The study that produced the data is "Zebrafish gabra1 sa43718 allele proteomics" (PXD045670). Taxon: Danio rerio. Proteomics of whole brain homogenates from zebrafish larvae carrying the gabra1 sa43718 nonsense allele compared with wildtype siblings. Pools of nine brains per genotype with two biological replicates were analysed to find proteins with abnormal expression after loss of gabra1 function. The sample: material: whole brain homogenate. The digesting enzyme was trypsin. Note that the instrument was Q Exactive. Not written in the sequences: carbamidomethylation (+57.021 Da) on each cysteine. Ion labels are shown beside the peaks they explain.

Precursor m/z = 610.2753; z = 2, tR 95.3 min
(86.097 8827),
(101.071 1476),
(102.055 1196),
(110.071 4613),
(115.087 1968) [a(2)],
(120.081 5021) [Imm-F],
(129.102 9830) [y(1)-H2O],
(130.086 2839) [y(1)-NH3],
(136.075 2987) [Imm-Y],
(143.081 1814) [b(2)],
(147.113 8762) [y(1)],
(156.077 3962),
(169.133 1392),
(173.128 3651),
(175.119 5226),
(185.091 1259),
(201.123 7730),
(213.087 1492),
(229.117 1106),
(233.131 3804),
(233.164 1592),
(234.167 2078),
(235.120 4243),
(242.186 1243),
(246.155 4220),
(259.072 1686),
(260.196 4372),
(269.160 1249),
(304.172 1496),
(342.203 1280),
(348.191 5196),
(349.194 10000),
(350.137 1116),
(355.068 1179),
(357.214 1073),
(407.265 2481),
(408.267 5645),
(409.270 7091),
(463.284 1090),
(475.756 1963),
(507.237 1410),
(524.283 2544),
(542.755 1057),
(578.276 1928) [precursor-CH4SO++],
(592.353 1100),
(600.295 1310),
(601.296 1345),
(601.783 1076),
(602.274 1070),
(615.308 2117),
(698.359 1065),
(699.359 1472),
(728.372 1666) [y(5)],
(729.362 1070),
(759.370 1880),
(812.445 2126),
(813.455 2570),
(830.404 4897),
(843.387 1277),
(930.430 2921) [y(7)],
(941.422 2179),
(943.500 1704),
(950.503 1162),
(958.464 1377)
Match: AAM[Oxidation]SDFDRYK, probability 99%
Elemental formula: C52H78N14O18S; Monoisotopic mass: 1218.5339 Da; Intensity explained: 22%; Source protein: Large ribosomal subunit protein eL14 (rpl14, Q6DRN7); Residues whose order the peaks leave open: S4-D5, F6-Y9